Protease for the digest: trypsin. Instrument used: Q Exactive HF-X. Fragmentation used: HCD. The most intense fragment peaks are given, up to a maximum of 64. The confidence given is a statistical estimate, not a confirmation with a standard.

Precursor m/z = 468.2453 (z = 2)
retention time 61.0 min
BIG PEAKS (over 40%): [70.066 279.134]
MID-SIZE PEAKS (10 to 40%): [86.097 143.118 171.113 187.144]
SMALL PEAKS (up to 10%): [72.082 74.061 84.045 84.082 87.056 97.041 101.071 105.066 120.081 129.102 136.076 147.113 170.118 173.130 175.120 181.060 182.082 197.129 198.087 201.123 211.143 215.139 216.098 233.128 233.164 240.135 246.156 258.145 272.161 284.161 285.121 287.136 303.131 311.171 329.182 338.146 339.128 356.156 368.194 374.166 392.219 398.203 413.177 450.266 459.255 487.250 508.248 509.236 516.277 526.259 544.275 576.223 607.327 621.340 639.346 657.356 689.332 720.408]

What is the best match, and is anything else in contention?
1) GLSQSALPY [0.98]

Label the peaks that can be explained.
70.07 P immonium, 84.05 Q-NH3 immonium, 86.10 L/I immonium, 101.07 Q immonium, 136.08 Y immonium, 143.12 a2, 171.11 b2, 173.13 int. LS-CO, 182.08 y1, 198.09 int. SQ-H2O, 201.12 int. LS, 211.14 int. LP, 216.10 int. SQ, 240.14 b3-H2O, 258.15 b3, 272.16 int. SAL, 279.13 y2, 285.12 int. SQS-H2O, 287.14 int. QSA, 303.13 int. SQS, 311.17 int. LSQ-H2O, 329.18 int. LSQ, 368.19 b4-H2O, 374.17 int. SQSA, 392.22 y3, 516.28 a6, 526.26 b6-H2O, 544.28 b6, 639.35 b7-H2O, 657.36 b7

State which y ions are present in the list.
y1, y2 and y3.

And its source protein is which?
Small ribosomal subunit protein uS15 (RPS13, P62277), residues 10 to 18.